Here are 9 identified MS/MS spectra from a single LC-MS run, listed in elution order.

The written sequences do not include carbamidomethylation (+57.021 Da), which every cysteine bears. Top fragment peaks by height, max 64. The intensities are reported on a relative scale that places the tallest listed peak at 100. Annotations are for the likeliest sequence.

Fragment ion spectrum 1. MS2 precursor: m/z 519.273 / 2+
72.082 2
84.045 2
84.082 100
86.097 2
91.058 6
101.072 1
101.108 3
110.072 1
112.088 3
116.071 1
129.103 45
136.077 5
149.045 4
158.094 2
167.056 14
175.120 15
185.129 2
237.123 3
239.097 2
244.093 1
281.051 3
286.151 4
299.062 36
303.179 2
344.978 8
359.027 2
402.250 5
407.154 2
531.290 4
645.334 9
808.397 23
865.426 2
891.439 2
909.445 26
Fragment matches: 175.120: y1 +R, 303.179: y2 +Q, 402.250: y3 +V, 531.290: y4 +E, 645.334: y5 +N, 808.397: y6 +Y, 909.445: y7 +T, 158.094: y1-NH3, 286.151: y2-NH3, 891.439: y7-H2O, 101.108: a1, 407.154: int. YNE, 72.082: V immonium, 84.045: E-H2O immonium, 84.082: K-NH3 immonium, 101.072: Q immonium, 112.088: R-NH3 immonium, 136.077: Y immonium
Putative peptide: KTYNEVQR
Confidence in the match: 99%

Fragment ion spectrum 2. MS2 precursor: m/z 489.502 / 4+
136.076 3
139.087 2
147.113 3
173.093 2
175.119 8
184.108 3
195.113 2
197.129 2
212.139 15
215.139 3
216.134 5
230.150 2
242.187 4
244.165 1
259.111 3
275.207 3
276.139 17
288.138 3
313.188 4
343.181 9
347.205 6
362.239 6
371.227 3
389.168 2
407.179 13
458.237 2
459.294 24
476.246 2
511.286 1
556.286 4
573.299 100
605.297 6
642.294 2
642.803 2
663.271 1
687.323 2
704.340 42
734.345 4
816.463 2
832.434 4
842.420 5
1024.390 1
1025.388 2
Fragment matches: 147.113: y1 +K, 275.207: y2 +K, 362.239: y3 +S, 459.294: y4 +P, 230.150: y4++, 816.463: y8, 242.187: b2 +LK, 371.227: b3 +E, 642.294: b12++, 511.286: b5-H2O
Putative peptide: LKEASETDHQSGVNPSKK
Confidence in the match: 90%
Another precursor seems to contribute: M(ox)KMPETAR/2 at m/z 490.24, with 175.119: y1, 276.139: b2, 347.205: y3, 407.179: b3, 476.246: y4, 573.299: y5, 704.340: y6, 832.434: y7

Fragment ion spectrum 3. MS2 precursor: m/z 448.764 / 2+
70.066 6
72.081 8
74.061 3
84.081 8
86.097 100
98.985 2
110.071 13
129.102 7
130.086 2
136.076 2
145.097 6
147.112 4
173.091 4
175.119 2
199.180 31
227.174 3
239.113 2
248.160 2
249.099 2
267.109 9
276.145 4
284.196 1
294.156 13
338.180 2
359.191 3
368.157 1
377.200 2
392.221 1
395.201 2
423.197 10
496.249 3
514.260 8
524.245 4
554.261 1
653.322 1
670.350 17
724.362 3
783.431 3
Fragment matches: 147.112: y1 +K, 248.160: y2 +T, 377.200: y3 +E, 514.260: y4 +H, 670.350: y6 +GV, 783.431: y7 +I, 392.221: y7++, 227.174: b2 +LI, 284.196: b3 +G, 129.102: y1-H2O, 130.086: y1-NH3, 359.191: y3-H2O, 496.249: y4-H2O, 653.322: y6-NH3, 199.180: a2, 239.113: int. HE-CO, 249.099: int. HE-H2O, 267.109: int. HE, 294.156: int. GVH, 368.157: int. HET, 423.197: int. GVHE, 72.081: V immonium, 74.061: T immonium, 84.081: K-NH3 immonium, 86.097: L/I immonium, 110.071: H immonium
Putative peptide: LIGVHETK
Confidence in the match: 99%

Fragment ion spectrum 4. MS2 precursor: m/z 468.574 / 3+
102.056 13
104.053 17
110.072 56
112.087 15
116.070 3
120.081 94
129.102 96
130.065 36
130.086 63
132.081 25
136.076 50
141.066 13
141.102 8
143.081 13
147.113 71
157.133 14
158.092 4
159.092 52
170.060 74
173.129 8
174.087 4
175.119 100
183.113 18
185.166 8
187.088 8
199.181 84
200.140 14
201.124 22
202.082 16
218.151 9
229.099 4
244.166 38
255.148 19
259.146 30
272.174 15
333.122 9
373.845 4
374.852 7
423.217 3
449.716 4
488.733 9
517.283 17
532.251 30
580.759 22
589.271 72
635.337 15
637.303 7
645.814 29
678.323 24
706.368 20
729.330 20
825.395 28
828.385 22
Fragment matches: 175.119: y1 +R, 517.283: y4 +EGR, 259.146: y4++, 423.217: y7++ +VND, 488.733: y8++ +M, 532.251: y9++ +S, 589.271: y10++ +N, 645.814: y11++ +L, 158.092: y1-NH3, 729.330: y6-NH3, 828.385: y7-NH3, 580.759: y10-NH3++, 637.303: y11-NH3++, 199.181: a2, 333.122: int. NSM, 102.056: E immonium, 104.053: M immonium, 112.087: R-NH3 immonium
Putative peptide: ILNSMVNDEGRR
Confidence in the match: 99%

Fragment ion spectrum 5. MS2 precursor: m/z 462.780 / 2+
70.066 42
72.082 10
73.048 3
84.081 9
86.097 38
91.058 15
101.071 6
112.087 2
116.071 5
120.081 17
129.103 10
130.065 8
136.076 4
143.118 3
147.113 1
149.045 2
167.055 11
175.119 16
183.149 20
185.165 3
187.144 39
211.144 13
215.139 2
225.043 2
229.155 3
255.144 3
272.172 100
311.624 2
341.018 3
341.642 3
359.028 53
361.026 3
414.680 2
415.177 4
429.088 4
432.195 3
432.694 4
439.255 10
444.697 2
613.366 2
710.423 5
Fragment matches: 175.119: y1 +R, 272.172: y2 +P, 613.366: y5 +LLD, 710.423: y6 +P, 215.139: b2 +TL, 255.144: y2-NH3, 187.144: a2, 183.149: int. LP-CO, 211.144: int. LP, 439.255: int. PLLD, 70.066: P immonium, 86.097: L/I immonium, 112.087: R-NH3 immonium
Putative peptide: TLPLLDPR
Confidence in the match: 95%

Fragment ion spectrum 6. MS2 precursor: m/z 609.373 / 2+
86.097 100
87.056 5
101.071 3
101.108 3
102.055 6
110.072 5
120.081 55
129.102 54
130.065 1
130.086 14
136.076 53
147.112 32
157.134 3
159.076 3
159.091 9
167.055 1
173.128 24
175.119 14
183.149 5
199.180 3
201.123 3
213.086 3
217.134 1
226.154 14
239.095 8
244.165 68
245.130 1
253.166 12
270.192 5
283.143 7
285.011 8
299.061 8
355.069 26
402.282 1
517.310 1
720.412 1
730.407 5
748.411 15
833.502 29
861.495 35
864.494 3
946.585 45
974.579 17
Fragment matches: 147.112: y1 +K, 244.165: y2 +P, 270.192: b2 +LR, 748.411: b6, 861.495: b7 +L, 974.579: b8 +I, 129.102: y1-H2O, 130.086: y1-NH3, 226.154: y2-H2O, 253.166: b2-NH3, 730.407: b6-H2O, 720.412: a6, 833.502: a7, 946.585: a8, 173.128: int. SL-CO, 201.123: int. SL, 86.097: L/I immonium, 101.108: K immonium, 120.081: F immonium
Putative peptide: LRPFFSLIPK
Confidence in the match: 99%

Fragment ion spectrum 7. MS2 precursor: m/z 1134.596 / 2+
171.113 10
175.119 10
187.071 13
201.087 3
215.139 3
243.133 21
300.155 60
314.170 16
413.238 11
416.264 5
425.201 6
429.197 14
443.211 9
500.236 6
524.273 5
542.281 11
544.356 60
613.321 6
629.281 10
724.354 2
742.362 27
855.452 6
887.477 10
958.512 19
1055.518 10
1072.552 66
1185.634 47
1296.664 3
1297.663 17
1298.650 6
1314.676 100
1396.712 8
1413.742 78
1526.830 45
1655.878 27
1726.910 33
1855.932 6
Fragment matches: 175.119: y1 +R, 416.264: y3 +LQ, 544.356: y4 +K, 887.477: y7 +NND, 958.512: y8 +A, 1072.552: y9 +N, 1185.634: y10 +I, 1314.676: y11 +E, 1413.742: y12 +V, 1526.830: y13 +L, 1655.878: y14 +E, 1726.910: y15 +A, 1855.932: y16 +E, 171.113: b2 +LG, 300.155: b3 +E, 413.238: b4 +L, 542.281: b5 +E, 613.321: b6 +A, 742.362: b7 +E, 855.452: b8 +L, 1055.518: y9-NH3, 1296.664: y11-H2O, 1297.663: y11-NH3, 1396.712: y12-NH3, 524.273: b5-H2O, 724.354: b7-H2O, 187.071: int. GE, 201.087: int. EA, 215.139: int. EL-CO, 243.133: int. EL, 314.170: int. LEA, 429.197: int. GELE, 443.211: int. ELEA
Putative peptide: LGELEAELVEINANNDKLQR
Confidence in the match: 99%

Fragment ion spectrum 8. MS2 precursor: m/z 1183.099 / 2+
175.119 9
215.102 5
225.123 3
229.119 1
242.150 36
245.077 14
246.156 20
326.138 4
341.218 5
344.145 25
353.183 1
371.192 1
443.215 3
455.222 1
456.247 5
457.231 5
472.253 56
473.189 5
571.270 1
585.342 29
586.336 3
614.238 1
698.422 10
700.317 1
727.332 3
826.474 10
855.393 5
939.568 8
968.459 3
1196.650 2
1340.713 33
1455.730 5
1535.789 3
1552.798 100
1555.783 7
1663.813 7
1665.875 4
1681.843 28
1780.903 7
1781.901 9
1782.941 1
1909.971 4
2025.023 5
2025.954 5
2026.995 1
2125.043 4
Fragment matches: 175.119: y1 +R, 246.156: y2 +A, 472.253: y4 +PE, 585.342: y5 +L, 698.422: y6 +I, 826.474: y7 +Q, 939.568: y8 +L, 1196.650: y10 +QE, 1340.713: y12 +GS, 1455.730: y13 +D, 1552.798: y14 +P, 1681.843: y15 +E, 1780.903: y16 +V, 1909.971: y17 +E, 242.150: b2 +IQ, 341.218: b3 +V, 456.247: b4 +D, 455.222: y4-NH3, 1535.789: y14-NH3, 1663.813: y15-H2O, 225.123: b2-NH3, 215.102: int. VD, 229.119: int. EV, 245.077: int. DE, 326.138: int. VDE-H2O, 344.145: int. VDE, 353.183: int. QEL-H2O, 371.192: int. QEL, 443.215: int. VDEV, 473.189: int. DEVE, 614.238: int. PDGSQE, 1781.901: y16 M+1
Putative peptide: IQVDEVEPDGSQELQILPEAR
Confidence in the match: 99%

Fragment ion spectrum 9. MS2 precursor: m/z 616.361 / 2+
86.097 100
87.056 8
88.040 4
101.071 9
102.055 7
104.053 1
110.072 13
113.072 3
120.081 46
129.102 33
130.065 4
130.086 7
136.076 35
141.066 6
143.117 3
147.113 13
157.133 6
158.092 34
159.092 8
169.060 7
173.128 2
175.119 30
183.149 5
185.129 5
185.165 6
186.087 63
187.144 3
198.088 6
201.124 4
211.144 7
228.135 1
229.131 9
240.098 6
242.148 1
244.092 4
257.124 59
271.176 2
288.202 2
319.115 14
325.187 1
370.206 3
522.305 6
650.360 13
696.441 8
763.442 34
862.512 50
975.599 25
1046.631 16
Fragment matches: 175.119: y1 +R, 288.202: y2 +L, 522.305: y4 +SF, 650.360: y5 +Q, 763.442: y6 +L, 862.512: y7 +V, 975.599: y8 +I, 1046.631: y9 +A, 186.087: b2 +NA, 257.124: b3 +A, 370.206: b4 +I, 271.176: y2-NH3, 169.060: b2-NH3, 240.098: b3-NH3, 87.056: a1, 158.092: a2, 229.131: a3, 157.133: int. AI-CO, 185.129: int. AI, 242.148: int. LQ, 86.097: L/I immonium, 101.071: Q immonium, 120.081: F immonium
Putative peptide: NAAIVLQSFLR
Confidence in the match: 99%

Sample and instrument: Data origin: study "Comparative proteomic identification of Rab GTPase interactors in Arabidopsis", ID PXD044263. Taxonomy: Arabidopsis thaliana. Liquid-grown seedling roots treated with NAA; DTSSP crosslinking, microsome solubilisation in CHAPS, anti-GFP magnetic bead co-IP; short SDS-PAGE, in-gel trypsin digestion; C18 nanoLC 60 min gradient, Q Exactive HF, top-12 HCD. Recorded for this sample: strain: Col-0; material: roots; treatment: naphthyl acetic acid; dose: 5 µM; time: 3 days after treatment (17 days growth); medium: 0.3x Murashige and Skoog, 1% sucrose, liquid; extract: anti-GFP co-immunoprecipitation of crosslinked microsomes. Cleaved with trypsin.